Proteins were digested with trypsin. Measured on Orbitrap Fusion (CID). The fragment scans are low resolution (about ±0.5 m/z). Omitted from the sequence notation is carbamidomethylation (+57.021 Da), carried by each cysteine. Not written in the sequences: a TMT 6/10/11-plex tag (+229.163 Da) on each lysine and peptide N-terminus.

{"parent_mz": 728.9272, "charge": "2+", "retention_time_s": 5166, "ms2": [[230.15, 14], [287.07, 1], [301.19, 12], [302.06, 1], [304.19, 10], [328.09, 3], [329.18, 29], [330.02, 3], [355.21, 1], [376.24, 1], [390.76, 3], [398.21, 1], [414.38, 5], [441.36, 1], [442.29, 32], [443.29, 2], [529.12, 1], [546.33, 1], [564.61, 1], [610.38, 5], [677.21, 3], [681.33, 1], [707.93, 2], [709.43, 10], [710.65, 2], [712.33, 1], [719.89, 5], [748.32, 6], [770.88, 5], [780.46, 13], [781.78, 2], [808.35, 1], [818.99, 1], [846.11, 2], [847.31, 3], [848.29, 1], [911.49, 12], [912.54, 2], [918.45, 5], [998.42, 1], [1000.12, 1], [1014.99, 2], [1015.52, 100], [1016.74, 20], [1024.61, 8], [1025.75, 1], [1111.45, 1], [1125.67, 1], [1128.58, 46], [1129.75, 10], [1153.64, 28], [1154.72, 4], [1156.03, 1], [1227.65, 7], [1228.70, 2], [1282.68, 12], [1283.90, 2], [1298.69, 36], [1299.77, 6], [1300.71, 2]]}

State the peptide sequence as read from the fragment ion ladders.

The precursor m/z of 728.9272 at charge 2+ translates to a neutral mass of 1455.840 Da.

The y series is read from the C-terminus and starts from water plus a proton (19.018):
y2 304.19: +285.17 = a gap that may be E + R, or V + W (this step gives no order)
y(n) 677.21: +373.02 = a gap, not read here
y(n) 748.32: +71.11 = A
y(n) 847.31: +98.99 = V
y(n) 918.45: +71.14 = A
y(n) 1015.52: +97.07 = P
y(n) 1128.58: +113.06 = L/I
Last y ion to MH+: 328.27 = V with the terminal +229.16

b ions read from the N-terminal end; the starting point is a proton (1.007):
b1 329.18: +328.17 = V with the terminal +229.16
b2 442.29: +113.11 = L/I
b4 610.38: +168.09 = a gap that may be A + P (this step gives no order)
b5 709.43: +99.05 = V
b6 780.46: +71.03 = A
b7 911.49: +131.03 = M
b8 1024.61: +113.12 = L/I
b9 1153.64: +129.03 = E
b10 1282.68: +129.04 = E
Mass difference, last b ion to MH+ minus H2O: 156.16 = R

The peptide VLPAVAMLEER is the match, with a theoretical mass of 1455.832 Da. The ladders do not distinguish L from I.

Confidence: high
Peak identities:
304.19: y_2
677.21: y_5
748.32: y_6
847.31: y_7
918.45: y_8
1015.52: y_9
1128.58: y_10
329.18: b_1
442.29: b_2
610.38: b_4
709.43: b_5
780.46: b_6
911.49: b_7
1024.61: b_8
1153.64: b_9
1282.68: b_10
301.19: a_1
414.38: a_2
719.89: precursor-H2O 2+
443.29: b_2 M+1
848.29: y_7 M+1
912.54: b_7 M+1
1025.75: b_8 M+1
1129.75: y_10 M+1
1154.72: b_9 M+1